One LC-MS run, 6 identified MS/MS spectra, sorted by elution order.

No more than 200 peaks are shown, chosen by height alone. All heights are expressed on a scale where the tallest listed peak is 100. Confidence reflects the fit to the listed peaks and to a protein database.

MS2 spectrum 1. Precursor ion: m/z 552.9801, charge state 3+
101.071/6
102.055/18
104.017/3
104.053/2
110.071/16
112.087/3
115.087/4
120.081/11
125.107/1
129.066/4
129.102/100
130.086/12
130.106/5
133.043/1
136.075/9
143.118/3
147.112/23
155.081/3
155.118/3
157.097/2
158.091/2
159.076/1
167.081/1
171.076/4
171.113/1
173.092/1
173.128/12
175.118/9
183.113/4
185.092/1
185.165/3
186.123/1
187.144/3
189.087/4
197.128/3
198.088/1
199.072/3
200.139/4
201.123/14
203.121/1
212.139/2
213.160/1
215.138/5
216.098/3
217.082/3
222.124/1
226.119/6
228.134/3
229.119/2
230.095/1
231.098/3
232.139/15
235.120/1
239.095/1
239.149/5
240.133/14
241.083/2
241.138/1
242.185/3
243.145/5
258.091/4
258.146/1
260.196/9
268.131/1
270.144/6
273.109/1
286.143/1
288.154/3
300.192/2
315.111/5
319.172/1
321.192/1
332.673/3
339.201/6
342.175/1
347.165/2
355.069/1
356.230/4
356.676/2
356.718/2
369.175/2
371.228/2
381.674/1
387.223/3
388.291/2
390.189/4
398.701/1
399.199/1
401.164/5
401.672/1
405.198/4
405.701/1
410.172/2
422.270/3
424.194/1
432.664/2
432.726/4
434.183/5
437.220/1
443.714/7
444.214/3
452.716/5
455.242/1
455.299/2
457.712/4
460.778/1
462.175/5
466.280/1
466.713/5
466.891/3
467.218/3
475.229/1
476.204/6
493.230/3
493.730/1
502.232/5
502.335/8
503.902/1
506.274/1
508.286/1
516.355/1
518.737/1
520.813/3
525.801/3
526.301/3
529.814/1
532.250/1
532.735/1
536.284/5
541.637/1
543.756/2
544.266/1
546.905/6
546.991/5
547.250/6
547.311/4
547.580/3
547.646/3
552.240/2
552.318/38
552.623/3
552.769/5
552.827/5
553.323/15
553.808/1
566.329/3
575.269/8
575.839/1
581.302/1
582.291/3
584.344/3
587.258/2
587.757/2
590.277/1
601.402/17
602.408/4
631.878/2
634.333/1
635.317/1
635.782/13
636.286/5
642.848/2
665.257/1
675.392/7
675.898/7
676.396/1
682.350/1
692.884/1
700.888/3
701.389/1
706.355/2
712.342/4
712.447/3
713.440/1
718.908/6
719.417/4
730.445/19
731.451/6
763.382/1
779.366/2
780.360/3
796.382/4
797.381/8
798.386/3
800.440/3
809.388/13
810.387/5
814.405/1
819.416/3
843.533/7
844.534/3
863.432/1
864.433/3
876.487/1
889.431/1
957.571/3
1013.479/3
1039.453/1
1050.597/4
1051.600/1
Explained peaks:
  147.11 y1
  260.20 y2
  388.29 y3
  502.34 y4
  601.40 y5
  730.45 y6
  843.53 y7
  422.27 y7^2+
  957.57 y8
  529.81 y9^2+
  700.89 y12^2+
  356.23 b3
  814.41 b7
  635.32 b11^2+
  129.10 y1-H2O
  130.09 y1-NH3
  242.19 y2-H2O
  356.72 y6-H2O^2+
  520.81 y9-H2O^2+
  642.85 y11-NH3^2+
  239.15 b2-H2O
  240.13 b2-NH3
  120.08 b2-H2O^2+
  339.20 b3-NH3
  466.28 b4-H2O
  581.30 b5-H2O
  582.29 b5-NH3
  682.35 b6-H2O
  342.18 b6-NH3^2+
  797.38 b7-NH3
  398.70 b7-H2O^2+
  455.24 b8-H2O^2+
  101.07 a1
  547.31 p-NH3^3+
  455.30 int(VNKL)
  102.06 imm(E)
  130.11 y1-H2O isotope
  241.14 b2-NH3 isotope
  399.20 b7-H2O^2+ isotope
  547.65 p-NH3^3+ isotope
  602.41 y5 isotope
  701.39 y12^2+ isotope
  731.45 y6 isotope
  798.39 b7-NH3 isotope
  844.53 y7 isotope
Possible sequences:
1) QKVQDTNLEVNKLK | 99%
Modifications: none | Calculated monoisotopic mass: 1655.9206 Da | Mass error: -1.3 ppm | Explained intensity: 38% | From protein: Testis-specific gene 10 protein (TSGA10, Q9BZW7)

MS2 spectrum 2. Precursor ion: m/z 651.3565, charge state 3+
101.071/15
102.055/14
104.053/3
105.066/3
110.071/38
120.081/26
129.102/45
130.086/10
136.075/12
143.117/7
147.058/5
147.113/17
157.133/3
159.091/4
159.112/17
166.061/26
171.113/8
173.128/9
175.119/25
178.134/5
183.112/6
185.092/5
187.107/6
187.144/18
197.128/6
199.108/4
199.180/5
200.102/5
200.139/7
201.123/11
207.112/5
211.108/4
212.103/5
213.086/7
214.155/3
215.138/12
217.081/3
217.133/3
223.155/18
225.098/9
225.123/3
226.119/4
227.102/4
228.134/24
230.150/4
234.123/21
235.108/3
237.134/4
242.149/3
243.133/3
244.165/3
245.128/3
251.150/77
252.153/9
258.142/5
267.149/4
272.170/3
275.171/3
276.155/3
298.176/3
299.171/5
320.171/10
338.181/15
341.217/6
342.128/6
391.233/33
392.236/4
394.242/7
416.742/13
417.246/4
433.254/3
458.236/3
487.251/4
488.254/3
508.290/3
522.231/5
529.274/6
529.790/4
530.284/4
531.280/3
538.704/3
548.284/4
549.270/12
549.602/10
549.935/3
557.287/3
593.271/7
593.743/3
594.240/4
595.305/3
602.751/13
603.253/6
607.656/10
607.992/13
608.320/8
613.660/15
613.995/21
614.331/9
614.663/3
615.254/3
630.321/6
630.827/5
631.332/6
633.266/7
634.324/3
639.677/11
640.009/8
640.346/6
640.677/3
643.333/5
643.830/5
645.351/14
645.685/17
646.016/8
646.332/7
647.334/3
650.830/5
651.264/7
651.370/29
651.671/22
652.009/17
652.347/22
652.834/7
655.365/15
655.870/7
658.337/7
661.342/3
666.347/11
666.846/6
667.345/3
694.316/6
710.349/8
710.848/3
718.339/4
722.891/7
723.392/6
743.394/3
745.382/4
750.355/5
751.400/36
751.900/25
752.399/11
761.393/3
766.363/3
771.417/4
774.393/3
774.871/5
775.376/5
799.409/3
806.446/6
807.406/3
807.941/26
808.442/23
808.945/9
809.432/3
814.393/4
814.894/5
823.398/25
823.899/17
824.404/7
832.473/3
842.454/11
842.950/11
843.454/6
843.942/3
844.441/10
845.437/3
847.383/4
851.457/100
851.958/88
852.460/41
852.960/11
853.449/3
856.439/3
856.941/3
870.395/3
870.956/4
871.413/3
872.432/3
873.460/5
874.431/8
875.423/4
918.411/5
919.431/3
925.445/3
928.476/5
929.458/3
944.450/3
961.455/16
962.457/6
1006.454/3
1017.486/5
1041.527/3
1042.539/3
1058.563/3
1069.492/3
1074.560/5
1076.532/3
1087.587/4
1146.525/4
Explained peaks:
  175.12 y1
  226.12 y3^2+
  548.28 y4
  832.47 y6
  416.74 y6^2+
  1058.56 y8
  529.79 y8^2+
  595.31 y9^2+
  666.35 y11^2+
  722.89 y12^2+
  751.40 y13^2+
  807.94 y14^2+
  851.46 y15^2+
  613.66 y16^3+
  251.15 b2
  338.18 b3
  508.29 b5
  842.45 y15-H2O^2+
  320.17 b3-H2O
  433.25 b4-H2O
  217.13 b4-H2O^2+
  223.16 a2
  645.35 p-H2O^3+
  242.15 int(GLA)
  258.14 int(SLG)
  102.06 imm(E)
  104.05 imm(M)
  110.07 imm(H)
  120.08 imm(F)
  252.15 b2 isotope
  417.25 y6^2+ isotope
  614.00 y16^3+ isotope
  614.33 y16^3+ 2nd isotope
  614.66 y16^3+ 3rd isotope
  645.69 p-H2O^3+ isotope
  646.02 p-H2O^3+ 2nd isotope
  666.85 y11^2+ isotope
  667.35 y11^2+ 2nd isotope
  723.39 y12^2+ isotope
  751.90 y13^2+ isotope
  752.40 y13^2+ 2nd isotope
  808.44 y14^2+ isotope
  808.95 y14^2+ 2nd isotope
  842.95 y15-H2O^2+ isotope
  843.45 y15-H2O^2+ 2nd isotope
  851.96 y15^2+ isotope
  852.46 y15^2+ 2nd isotope
  852.96 y15^2+ 3rd isotope
Possible sequences:
1) LHSLGLAAMPEKRPFER | 99%
Modifications: none | Calculated monoisotopic mass: 1951.0462 Da | Mass error: +0.8 ppm | Explained intensity: 43%

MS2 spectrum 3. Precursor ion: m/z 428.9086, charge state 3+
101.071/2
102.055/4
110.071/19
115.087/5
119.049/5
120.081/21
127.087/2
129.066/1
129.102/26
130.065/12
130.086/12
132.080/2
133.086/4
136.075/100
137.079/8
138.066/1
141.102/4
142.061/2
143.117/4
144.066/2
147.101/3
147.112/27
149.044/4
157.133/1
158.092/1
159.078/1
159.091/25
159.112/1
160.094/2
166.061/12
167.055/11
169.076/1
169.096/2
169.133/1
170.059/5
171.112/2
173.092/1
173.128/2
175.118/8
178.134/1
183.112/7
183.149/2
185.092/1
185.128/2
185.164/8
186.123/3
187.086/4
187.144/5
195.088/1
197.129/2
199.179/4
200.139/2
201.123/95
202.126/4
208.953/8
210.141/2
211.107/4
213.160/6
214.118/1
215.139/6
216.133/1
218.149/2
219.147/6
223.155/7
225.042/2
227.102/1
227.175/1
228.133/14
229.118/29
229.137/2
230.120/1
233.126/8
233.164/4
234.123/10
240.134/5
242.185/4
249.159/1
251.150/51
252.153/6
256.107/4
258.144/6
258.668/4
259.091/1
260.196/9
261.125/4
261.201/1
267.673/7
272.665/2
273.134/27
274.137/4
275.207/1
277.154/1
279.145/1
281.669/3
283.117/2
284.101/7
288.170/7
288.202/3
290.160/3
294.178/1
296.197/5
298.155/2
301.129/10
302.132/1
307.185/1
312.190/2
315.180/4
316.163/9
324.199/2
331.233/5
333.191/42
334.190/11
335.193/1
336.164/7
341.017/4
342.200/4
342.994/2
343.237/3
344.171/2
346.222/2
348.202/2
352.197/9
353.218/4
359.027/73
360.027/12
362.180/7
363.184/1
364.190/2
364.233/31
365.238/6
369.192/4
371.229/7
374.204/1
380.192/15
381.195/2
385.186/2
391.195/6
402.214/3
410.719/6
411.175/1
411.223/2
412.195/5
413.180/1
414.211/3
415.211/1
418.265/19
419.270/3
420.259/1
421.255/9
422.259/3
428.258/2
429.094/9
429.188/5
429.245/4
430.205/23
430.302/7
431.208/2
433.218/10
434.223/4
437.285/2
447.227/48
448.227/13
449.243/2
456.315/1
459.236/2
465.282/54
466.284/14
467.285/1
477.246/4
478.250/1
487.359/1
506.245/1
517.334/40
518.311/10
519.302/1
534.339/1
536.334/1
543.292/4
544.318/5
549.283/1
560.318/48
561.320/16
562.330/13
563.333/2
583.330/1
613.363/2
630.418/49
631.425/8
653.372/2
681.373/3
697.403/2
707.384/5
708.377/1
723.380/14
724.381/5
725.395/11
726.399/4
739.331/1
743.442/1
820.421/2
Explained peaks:
  147.11 y1
  333.19 y2
  560.32 y4
  723.38 y5
  410.72 y6^2+
  251.15 b2
  364.23 b3
  465.28 b4
  562.33 b5
  281.67 b5^2+
  725.40 b6
  129.10 y1-H2O
  130.09 y1-NH3
  315.18 y2-H2O
  316.16 y2-NH3
  543.29 y4-NH3
  346.22 b3-H2O
  544.32 b5-H2O
  272.67 b5-H2O^2+
  707.38 b6-H2O
  223.16 a2
  437.29 a4
  534.34 a5
  697.40 a6
  187.14 int(LT-CO)
  197.13 int(LT-H2O)
  200.14 int(IN-CO)
  215.14 int(LT)
  228.13 int(IN)
  249.16 int(YI-CO)
  273.13 int(NW-CO)
  277.15 int(YI)
  294.18 int(LTP-H2O)
  301.13 int(NW)
  312.19 int(LTP)
  352.20 int(HLT)
  374.20 int(PYI)
  391.20 int(YIN)
  414.21 int(INW)
  110.07 imm(H)
  136.08 imm(Y)
  159.09 imm(W)
  137.08 imm(Y) isotope
  160.09 imm(W) isotope
  229.14 int(IN) isotope
  252.15 b2 isotope
  274.14 int(NW-CO) isotope
  302.13 int(NW) isotope
  365.24 b3 isotope
  411.22 y6^2+ isotope
  415.21 int(INW) isotope
  466.28 b4 isotope
  467.29 b4 2nd isotope
  561.32 y4 isotope
  563.33 b5 isotope
  724.38 y5 isotope
  726.40 b6 isotope
Possible sequences:
1) IHLTPYINWK | 99%
Modifications: none | Calculated monoisotopic mass: 1283.7026 Da | Mass error: +1.0 ppm | Explained intensity: 43% | From protein: EF-hand calcium-binding domain-containing protein 6 (EFCAB6, Q5THR3)

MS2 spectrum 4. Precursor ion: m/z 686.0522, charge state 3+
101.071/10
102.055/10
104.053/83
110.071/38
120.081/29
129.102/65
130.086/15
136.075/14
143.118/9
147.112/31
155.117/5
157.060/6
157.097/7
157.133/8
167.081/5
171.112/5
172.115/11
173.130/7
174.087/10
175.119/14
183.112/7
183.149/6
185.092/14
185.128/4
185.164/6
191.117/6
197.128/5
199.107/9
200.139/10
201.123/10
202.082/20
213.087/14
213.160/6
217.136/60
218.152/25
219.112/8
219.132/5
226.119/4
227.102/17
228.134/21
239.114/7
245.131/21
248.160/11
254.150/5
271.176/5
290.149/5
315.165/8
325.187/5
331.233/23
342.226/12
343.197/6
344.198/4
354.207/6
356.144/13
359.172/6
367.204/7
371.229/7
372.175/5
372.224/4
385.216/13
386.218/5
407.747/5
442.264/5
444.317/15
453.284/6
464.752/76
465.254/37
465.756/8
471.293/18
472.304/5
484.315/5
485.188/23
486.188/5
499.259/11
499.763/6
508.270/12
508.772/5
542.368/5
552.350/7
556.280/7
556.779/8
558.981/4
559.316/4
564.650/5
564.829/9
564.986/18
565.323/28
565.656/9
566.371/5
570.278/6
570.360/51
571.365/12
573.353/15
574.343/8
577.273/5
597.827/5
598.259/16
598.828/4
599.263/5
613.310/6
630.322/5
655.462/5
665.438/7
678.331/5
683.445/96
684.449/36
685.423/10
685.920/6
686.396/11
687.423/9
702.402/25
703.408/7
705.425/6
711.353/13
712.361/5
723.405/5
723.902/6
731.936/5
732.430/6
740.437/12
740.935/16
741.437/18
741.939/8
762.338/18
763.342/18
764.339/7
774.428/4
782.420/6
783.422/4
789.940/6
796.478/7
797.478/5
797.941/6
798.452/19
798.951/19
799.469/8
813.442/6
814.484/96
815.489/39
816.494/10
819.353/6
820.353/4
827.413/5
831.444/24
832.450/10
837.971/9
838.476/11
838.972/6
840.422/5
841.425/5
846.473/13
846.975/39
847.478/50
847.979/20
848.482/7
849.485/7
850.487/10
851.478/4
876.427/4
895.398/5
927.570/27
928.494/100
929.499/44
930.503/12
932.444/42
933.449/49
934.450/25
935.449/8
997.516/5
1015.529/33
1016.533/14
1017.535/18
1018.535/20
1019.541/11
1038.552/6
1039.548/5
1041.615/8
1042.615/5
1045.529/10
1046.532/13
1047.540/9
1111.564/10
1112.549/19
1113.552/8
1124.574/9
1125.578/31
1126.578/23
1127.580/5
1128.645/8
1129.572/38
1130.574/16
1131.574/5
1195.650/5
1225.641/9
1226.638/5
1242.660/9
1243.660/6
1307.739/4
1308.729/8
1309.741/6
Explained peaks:
  147.11 y1
  218.15 y2
  331.23 y3
  444.32 y4
  702.40 y6
  831.44 y7
  928.49 y8
  464.75 y8^2+
  1015.53 y9
  508.27 y9^2+
  1129.57 y10
  1242.66 y11
  200.14 b2
  271.18 b3
  372.22 b4
  471.29 b5
  570.36 b6
  683.45 b7
  342.23 b7^2+
  814.48 b8
  407.75 b8^2+
  927.57 b9
  1041.62 b10
  1128.65 b11
  564.83 b11^2+
  129.10 y1-H2O
  130.09 y1-NH3
  201.12 y2-NH3
  813.44 y7-H2O
  997.52 y9-H2O
  499.26 y9-H2O^2+
  1111.56 y10-H2O
  1112.55 y10-NH3
  556.28 y10-H2O^2+
  556.78 y10-NH3^2+
  183.11 b2-NH3
  254.15 b3-NH3
  453.28 b5-H2O
  552.35 b6-H2O
  665.44 b7-H2O
  796.48 b8-H2O
  542.37 a6
  157.10 int(SP-CO)
  157.13 int(LA-CO)
  167.08 int(SP-H2O)
  174.09 int(NS-CO)
  185.09 int(SP)
  185.13 int(LA)
  185.16 int(VL-CO)
  199.11 int(PE-CO)
  202.08 int(NS)
  213.16 int(VL)
  217.14 int(LM-CO)
  227.10 int(PE)
  228.13 int(LN)
  245.13 int(LM)
  315.17 int(LNS)
  343.20 int(AATV)
  344.20 int(VLM)
  356.14 int(PEE)
  359.17 int(MLN)
  371.23 int(ATVV)
  372.18 int(EEI)
  485.19 int(PEEE)
  711.35 int(PEEEIL)
  102.06 imm(E)
  104.05 imm(M)
  465.25 y8^2+ isotope
  465.76 y8^2+ 2nd isotope
  486.19 int(PEEE) isotope
  499.76 y9-H2O^2+ isotope
  508.77 y9^2+ isotope
  571.37 b6 isotope
  684.45 b7 isotope
  703.41 y6 isotope
  712.36 int(PEEEIL) isotope
  797.48 b8-H2O isotope
  815.49 b8 isotope
  816.49 b8 2nd isotope
  832.45 y7 isotope
  929.50 y8 isotope
  930.50 y8 2nd isotope
  1016.53 y9 isotope
  1017.54 y9 2nd isotope
  1018.54 y9 3rd isotope
  1042.62 b10 isotope
  1113.55 y10-NH3 isotope
  1130.57 y10 isotope
  1131.57 y10 2nd isotope
  1243.66 y11 isotope
Possible sequences:
1) KAATVVLMLNSPEEEILAK | 99%
Modifications: none | Calculated monoisotopic mass: 2055.1286 Da | Mass error: +3.0 ppm | Explained intensity: 59% | From protein: Armadillo repeat-containing protein 3 (ARMC3, Q5W041)
Probable co-eluting peptide: FDREVDIGIPDATGRLEILQIHTK/4 at m/z 684.87, with y2 248.16, y3 385.22, b6 762.34, b8 932.44, b9 1045.53

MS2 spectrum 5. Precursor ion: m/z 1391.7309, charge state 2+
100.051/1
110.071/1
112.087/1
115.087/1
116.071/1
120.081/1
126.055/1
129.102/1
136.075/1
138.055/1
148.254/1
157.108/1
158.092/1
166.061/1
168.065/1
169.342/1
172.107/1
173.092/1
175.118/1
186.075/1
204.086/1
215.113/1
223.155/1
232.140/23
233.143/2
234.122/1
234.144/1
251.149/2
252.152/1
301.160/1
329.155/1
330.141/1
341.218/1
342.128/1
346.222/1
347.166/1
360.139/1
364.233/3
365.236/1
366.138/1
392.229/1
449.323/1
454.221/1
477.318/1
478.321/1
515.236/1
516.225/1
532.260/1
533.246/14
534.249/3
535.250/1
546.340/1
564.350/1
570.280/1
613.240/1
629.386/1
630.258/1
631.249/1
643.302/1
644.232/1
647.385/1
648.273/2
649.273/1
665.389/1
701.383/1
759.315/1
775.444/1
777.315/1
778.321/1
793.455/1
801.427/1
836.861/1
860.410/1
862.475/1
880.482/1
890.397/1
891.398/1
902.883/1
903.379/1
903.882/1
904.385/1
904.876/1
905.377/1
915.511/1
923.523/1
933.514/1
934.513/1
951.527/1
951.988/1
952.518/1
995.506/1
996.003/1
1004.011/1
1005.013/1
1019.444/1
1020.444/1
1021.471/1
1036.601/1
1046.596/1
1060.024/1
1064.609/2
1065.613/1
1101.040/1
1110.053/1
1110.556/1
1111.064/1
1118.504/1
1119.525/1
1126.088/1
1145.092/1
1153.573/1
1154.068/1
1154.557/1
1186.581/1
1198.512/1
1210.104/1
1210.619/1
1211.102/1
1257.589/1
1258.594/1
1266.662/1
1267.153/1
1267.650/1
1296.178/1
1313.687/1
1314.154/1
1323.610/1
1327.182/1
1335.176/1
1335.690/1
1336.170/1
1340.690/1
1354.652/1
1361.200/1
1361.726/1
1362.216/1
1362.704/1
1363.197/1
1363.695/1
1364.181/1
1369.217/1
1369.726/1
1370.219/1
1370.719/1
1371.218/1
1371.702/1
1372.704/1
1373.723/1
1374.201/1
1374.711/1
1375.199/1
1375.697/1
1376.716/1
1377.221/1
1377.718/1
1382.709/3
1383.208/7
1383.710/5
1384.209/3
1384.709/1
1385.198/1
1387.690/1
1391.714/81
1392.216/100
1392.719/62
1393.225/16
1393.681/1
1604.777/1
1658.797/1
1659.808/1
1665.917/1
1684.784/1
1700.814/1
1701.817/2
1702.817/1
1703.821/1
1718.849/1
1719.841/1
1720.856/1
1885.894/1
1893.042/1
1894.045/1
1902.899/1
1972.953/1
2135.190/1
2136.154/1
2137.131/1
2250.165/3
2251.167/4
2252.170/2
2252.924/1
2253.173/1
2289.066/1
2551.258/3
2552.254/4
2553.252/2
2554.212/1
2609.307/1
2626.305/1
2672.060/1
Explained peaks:
  175.12 y1
  232.14 y2
  347.17 y3
  533.25 y4
  648.27 y5
  777.32 y6
  890.40 y7
  1019.44 y8
  1118.50 y9
  1387.69 y11
  1718.85 y14
  951.99 y16^2+
  995.51 y17^2+
  1110.05 y19^2+
  1153.57 y20^2+
  1210.10 y21^2+
  1266.66 y22^2+
  1335.18 y23^2+
  251.15 b2
  364.23 b3
  477.32 b4
  564.35 b5
  665.39 b6
  793.46 b7
  880.48 b8
  951.53 b9
  1064.61 b10
  1893.04 b17
  2135.19 b19
  157.11 y1-H2O
  158.09 y1-NH3
  215.11 y2-NH3
  329.16 y3-H2O
  330.14 y3-NH3
  515.24 y4-H2O
  516.23 y4-NH3
  630.26 y5-H2O
  631.25 y5-NH3
  1257.59 y10-NH3
  1604.78 y13-NH3
  1701.82 y14-NH3
  1972.95 y17-NH3
  1101.04 y19-H2O^2+
  346.22 b3-H2O
  546.34 b5-H2O
  647.39 b6-H2O
  775.44 b7-H2O
  862.48 b8-H2O
  933.51 b9-H2O
  1046.60 b10-H2O
  223.16 a2
  449.32 a4
  923.52 a9
  1382.71 p-H2O^2+
  1383.21 p-NH3^2+
  110.07 imm(H)
  112.09 imm(R-NH3)
  136.08 imm(Y)
  233.14 y2 isotope
  234.14 y2 2nd isotope
  252.15 b2 isotope
  365.24 b3 isotope
  478.32 b4 isotope
  534.25 y4 isotope
  535.25 y4 2nd isotope
  649.27 y5 isotope
  778.32 y6 isotope
  891.40 y7 isotope
  934.51 b9-H2O isotope
  996.00 y17^2+ isotope
  1020.44 y8 isotope
  1065.61 b10 isotope
  1110.56 y19^2+ isotope
  1111.06 y19^2+ 2nd isotope
  1154.07 y20^2+ isotope
  1258.59 y10-NH3 isotope
  1267.15 y22^2+ isotope
  1267.65 y22^2+ 2nd isotope
  1383.71 p-NH3^2+ isotope
  1384.21 p-NH3^2+ 2nd isotope
  1384.71 p-NH3^2+ 3rd isotope
  1702.82 y14-NH3 isotope
  1703.82 y14-NH3 2nd isotope
  1719.84 y14 isotope
  1720.86 y14 2nd isotope
  1894.05 b17 isotope
Possible sequences:
1) IHLISTQSAIPYALRVELEDWN[Deamidated]GR | 99%
Modifications: deamidation on N22 | Calculated monoisotopic mass: 2781.4450 Da | Mass error: +0.8 ppm | Explained intensity: 24% | From protein: Fibrinogen gamma chain (FGG, P02679)

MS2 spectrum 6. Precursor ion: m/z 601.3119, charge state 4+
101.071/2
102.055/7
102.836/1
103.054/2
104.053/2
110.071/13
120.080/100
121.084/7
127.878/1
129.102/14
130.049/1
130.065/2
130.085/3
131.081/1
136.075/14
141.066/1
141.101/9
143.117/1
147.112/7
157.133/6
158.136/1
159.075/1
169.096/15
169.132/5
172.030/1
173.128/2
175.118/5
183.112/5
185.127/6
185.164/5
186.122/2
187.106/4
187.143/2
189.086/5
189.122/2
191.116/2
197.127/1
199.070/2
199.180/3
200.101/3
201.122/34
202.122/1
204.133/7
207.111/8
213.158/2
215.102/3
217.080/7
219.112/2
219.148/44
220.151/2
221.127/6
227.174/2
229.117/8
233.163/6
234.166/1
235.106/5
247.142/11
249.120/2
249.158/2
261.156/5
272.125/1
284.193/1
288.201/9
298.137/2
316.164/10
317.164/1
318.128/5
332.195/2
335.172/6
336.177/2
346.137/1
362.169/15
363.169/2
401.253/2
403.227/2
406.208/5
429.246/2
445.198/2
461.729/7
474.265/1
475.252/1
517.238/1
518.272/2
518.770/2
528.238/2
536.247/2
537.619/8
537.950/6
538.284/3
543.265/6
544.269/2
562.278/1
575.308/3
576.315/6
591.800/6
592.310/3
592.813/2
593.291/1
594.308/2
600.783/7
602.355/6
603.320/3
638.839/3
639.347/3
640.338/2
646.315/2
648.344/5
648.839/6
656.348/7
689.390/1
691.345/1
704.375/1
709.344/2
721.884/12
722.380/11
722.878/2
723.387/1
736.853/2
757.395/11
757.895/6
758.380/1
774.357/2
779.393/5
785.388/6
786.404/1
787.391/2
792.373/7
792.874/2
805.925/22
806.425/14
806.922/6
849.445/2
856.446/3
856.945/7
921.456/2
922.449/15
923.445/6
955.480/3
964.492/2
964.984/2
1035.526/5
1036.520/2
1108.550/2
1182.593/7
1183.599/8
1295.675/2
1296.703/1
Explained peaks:
  147.11 y1
  204.13 y2
  335.17 y3
  406.21 y4
  543.27 y5
  656.35 y6
  785.39 y7
  922.45 y8
  461.73 y8^2+
  1035.53 y9
  518.27 y9^2+
  1182.59 y10
  591.80 y10^2+
  1295.68 y11
  648.34 y11^2+
  721.88 y12^2+
  757.40 y13^2+
  805.93 y14^2+
  537.62 y14^3+
  856.45 y15^2+
  964.49 y17^2+
  247.14 b2
  362.17 b3
  475.25 b4
  562.28 b5
  792.37 b7
  129.10 y1-H2O
  130.09 y1-NH3
  186.12 y2-H2O
  187.11 y2-NH3
  317.16 y3-H2O
  955.48 y17-H2O^2+
  774.36 b7-H2O
  921.46 b16-H2O^2+
  219.15 a2
  141.10 int(PA-CO)
  169.10 int(PA)
  173.13 int(LS-CO)
  183.11 int(LS-H2O)
  189.09 int(SE-CO)
  191.12 int(AF-CO)
  199.07 int(SE-H2O)
  201.12 int(LS)
  215.10 int(VD)
  217.08 int(SE)
  219.11 int(AF)
  229.12 int(DL)
  233.16 int(FI-CO)
  261.16 int(FI)
  316.16 int(PAF)
  318.13 int(SET)
  332.20 int(AFI)
  429.25 int(PAFI)
  576.32 int(PAFIF)
  102.06 imm(E)
  104.05 imm(M)
  110.07 imm(H)
  120.08 imm(F)
  121.08 imm(F) isotope
  220.15 a2 isotope
  234.17 int(FI-CO) isotope
  336.18 y3 isotope
  363.17 b3 isotope
  518.77 y9^2+ isotope
  537.95 y14^3+ isotope
  538.28 y14^3+ 2nd isotope
  544.27 y5 isotope
  648.84 y11^2+ isotope
  722.38 y12^2+ isotope
  722.88 y12^2+ 2nd isotope
  723.39 y12^2+ 3rd isotope
  757.90 y13^2+ isotope
  806.43 y14^2+ isotope
  806.92 y14^2+ 2nd isotope
  923.45 y8 isotope
  1183.60 y10 isotope
Possible sequences:
1) FVDLSETPAFIFLHELHAMGK | 99%
Modifications: none | Calculated monoisotopic mass: 2401.2140 Da | Mass error: +1.9 ppm | Explained intensity: 76% | From protein: Coiled-coil domain-containing protein 146 (CCDC146, Q8IYE0)

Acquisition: The sample is from Homo sapiens. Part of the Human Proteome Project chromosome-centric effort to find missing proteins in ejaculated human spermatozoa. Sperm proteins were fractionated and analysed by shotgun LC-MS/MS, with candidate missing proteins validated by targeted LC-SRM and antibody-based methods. Experimental condition: material: ejaculated spermatozoa. Digested with trypsin. MS2 fragmentation method: HCD.